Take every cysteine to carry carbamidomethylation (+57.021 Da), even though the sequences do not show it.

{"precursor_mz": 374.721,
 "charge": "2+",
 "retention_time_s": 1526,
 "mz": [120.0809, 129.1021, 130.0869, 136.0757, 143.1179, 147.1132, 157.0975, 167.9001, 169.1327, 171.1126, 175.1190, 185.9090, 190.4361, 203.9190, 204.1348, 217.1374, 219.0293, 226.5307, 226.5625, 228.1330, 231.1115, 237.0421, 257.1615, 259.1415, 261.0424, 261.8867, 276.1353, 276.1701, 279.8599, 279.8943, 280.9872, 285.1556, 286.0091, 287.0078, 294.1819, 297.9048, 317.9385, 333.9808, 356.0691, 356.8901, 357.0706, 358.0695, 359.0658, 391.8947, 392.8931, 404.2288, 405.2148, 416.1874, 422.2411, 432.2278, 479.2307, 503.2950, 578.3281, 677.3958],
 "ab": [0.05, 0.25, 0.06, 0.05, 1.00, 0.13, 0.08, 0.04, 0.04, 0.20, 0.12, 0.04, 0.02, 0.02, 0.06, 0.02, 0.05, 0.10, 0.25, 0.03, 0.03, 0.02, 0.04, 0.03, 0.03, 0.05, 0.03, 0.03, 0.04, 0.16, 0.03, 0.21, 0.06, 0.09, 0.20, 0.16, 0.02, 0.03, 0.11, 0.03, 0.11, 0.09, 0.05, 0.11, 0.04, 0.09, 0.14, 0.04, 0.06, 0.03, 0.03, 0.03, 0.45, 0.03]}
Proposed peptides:
1) AVGVQFK (confident)
Modified residues: none | Molecular formula: C35H57N9O9 | Matched intensity: 58% | Backbone bonds with an ion: 6 of 6 | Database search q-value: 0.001 | Measured neutral mass: 747.427 Da | Residues the ladder does not order: none
Annotated peaks: 147.1132 -> y1+ | 294.1819 -> y2+ | 422.2411 -> y3+ | 578.3281 -> y5+ | 677.3958 -> y6+ | 171.1126 -> b2+ | 228.1330 -> b3+ | 129.1021 -> y1-H2O+ | 130.0869 -> y1-NH3+ | 276.1701 -> y2-H2O+ | 404.2288 -> y3-H2O+ | 405.2148 -> y3-NH3+ | 503.2950 -> y4-H2O+ | 143.1179 -> a2+ | 157.0975 -> internal VG | 276.1353 -> internal QF | 285.1556 -> internal GVQ | 120.0809 -> immonium F

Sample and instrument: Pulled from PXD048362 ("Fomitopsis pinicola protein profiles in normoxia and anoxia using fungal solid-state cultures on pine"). The sample was taken from Fomitopsis pinicola. The protein sample was treated with trypsin for digestion. MS instrument: Orbitrap Exploris 480.